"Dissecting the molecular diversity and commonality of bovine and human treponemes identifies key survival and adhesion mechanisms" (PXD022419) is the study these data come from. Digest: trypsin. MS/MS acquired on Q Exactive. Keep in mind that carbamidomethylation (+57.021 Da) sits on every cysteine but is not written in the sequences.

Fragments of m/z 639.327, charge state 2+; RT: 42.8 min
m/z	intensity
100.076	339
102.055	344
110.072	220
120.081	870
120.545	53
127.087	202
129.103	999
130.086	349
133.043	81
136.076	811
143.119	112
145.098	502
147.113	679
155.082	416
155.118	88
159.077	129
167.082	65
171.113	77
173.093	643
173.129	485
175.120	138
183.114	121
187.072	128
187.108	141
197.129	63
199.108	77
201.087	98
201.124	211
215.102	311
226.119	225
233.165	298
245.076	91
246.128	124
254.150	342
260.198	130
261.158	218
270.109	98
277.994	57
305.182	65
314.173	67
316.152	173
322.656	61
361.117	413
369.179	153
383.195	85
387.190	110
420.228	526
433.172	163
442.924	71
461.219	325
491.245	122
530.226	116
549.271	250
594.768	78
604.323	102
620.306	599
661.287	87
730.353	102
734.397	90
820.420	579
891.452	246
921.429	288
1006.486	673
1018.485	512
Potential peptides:
* ATVDASIAECIK [0.99]
Modifications: only the fixed ones
Elemental formula: C53H92N14O20S
Theoretical neutral mass: 1276.6333 Da
Intensity explained: 50%
Bonds covered: 9 of 11
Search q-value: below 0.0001
Order taken from the database: A1-T2, S6-I7
Ion assignments: 102.055 -> Imm-E, 129.103 -> y1-H2O, 130.086 -> y1-NH3, 133.043 -> Imm-C(cam), 145.098 -> a2, 147.113 -> y1, 155.082 -> b2-H2O, 173.093 -> b2, 254.150 -> b3-H2O, 260.198 -> y2, 314.173 -> int. IAE, 316.152 -> int. TVD, 361.117 -> int. AEC, 369.179 -> b4-H2O, 387.190 -> b4, 420.228 -> y3, 549.271 -> y4, 620.306 -> y5, 820.420 -> y7, 891.452 -> y8, 1006.486 -> y9